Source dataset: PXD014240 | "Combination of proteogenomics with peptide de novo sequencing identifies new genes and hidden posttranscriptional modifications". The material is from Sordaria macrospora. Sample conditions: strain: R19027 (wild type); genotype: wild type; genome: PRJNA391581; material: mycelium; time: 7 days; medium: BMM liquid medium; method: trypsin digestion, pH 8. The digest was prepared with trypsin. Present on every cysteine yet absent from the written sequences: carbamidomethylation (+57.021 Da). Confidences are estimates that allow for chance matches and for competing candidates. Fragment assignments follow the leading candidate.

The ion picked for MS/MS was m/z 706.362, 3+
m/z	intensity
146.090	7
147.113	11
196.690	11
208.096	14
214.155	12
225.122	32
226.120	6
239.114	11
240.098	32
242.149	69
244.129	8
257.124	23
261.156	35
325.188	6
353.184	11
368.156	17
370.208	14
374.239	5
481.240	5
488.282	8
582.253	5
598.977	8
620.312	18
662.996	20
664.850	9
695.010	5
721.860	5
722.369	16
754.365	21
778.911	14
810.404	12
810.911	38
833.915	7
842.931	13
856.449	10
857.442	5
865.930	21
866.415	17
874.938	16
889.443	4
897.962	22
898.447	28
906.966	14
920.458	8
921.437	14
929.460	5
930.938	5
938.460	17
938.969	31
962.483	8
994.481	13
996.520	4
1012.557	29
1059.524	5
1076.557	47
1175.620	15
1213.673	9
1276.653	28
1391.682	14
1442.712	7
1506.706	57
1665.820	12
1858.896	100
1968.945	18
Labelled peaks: 147.11 is y1 +K, 261.16 is y2 +N, 374.24 is y3 +I, 488.28 is y4 +N, 920.46 is y7 +M(ox)RE, 1076.56 is y9 +GV, 1175.62 is y10 +V, 1276.65 is y11 +T, 1391.68 is y12 +D, 1506.71 is y13 +D, 810.40 is y14^2+ +I, 938.46 is y16^2+ +QQ, 242.15 is b2 +LQ, 370.21 is b3 +Q, 244.13 is y2-17, 1012.56 is y9-64, 1059.52 is y9-17, 1442.71 is y13-64, 865.93 is y15-17^2+, 1858.90 is y16-17, 929.46 is y16-18^2+, 225.12 is b2-17, 353.18 is b3-17, 481.24 is b4-17, 214.16 is a2, 257.12 is internal QQ, 938.97 is y16^2+ M+1
Possible sequences: {"LQQQIDDTVGVM(ox)RENINK": "99%"}
Mods: oxidation on M12
Elemental formula: C87H149N27O32S
Calculated monoisotopic mass: 2116.0583 Da
Bonds covered: 13 of 17
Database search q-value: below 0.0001
Source protein: V-SNARE coiled-coil homology domain-containing protein (SMACR_01257, A0A8S9A053)
Precursor neutral mass: 2116.064 Da
Order not shown by the fragments: L1-Q2, G10-V11, M12-E14